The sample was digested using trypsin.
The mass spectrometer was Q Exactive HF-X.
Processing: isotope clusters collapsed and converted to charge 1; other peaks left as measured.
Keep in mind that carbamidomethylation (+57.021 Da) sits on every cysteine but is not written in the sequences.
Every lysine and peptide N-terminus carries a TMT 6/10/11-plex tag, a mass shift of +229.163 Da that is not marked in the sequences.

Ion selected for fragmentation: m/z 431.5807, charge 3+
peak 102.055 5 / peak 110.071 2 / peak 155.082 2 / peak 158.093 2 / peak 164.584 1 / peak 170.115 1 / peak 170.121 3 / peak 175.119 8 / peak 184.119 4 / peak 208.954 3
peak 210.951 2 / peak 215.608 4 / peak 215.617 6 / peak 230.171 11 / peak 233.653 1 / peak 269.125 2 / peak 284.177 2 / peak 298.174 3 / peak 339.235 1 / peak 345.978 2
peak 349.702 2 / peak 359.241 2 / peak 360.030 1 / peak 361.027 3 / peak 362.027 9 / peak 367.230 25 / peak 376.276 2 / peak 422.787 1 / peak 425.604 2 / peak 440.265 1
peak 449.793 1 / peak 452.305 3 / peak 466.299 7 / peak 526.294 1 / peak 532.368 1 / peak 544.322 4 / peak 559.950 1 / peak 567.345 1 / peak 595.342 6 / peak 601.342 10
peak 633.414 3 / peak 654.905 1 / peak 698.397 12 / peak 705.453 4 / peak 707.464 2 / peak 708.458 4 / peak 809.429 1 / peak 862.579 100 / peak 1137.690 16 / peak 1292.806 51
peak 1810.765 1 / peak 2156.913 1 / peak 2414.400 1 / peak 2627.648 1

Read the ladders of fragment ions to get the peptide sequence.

The precursor has m/z 431.5807 and charge 3+, which gives a neutral mass of 1291.720 Da.

From a start of water plus a proton (19.018), the y ions read from the C-terminal end:
y1 175.119: +156.101 = R
y3 359.241: +184.122 = a gap that may be A + L/I (this step gives no order)
y5 544.322: +185.081 = a gap that may be A + N, or G + Q (this step gives no order)
y6 601.342: +57.020 = G
y7 698.397: +97.055 = P
From the last y ion to the whole peptide (MH+): 594.33 = unidentified residues

b ions in order from the N-terminus, measured from a proton (1.007):
b1 367.230: +366.223 = H with the terminal +229.16
b2 466.299: +99.069 = V
b3 595.342: +129.043 = E

Sequence with mass gaps: HVEPG<185.081><184.122>R.

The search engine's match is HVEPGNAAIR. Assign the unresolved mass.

The gap of 185.081 is NA, calculated 185.080.
The gap of 184.122 is AI, calculated 184.121.
Whole peptide: calculated 1291.720 Da, measured 1291.720.

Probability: 99%
Peak identities: imm. E = 102.055 | imm. H = 110.071 | y1-NH3+ = 158.093 | y1+ = 175.119 | b1++ = 184.119 | tag ion = 230.171 | b2++ = 233.653 | internal-PGN = 269.125 | b3++ = 298.174 | a1+ = 339.235 | y7++ = 349.702 | y3+ = 359.241 | b1+ = 367.230 | b2+ = 466.299 | y5+ = 544.322 | a3+ = 567.345 | b3+ = 595.342 | y6+ = 601.342 | y7+ = 698.397 | y8-H2O+ = 809.429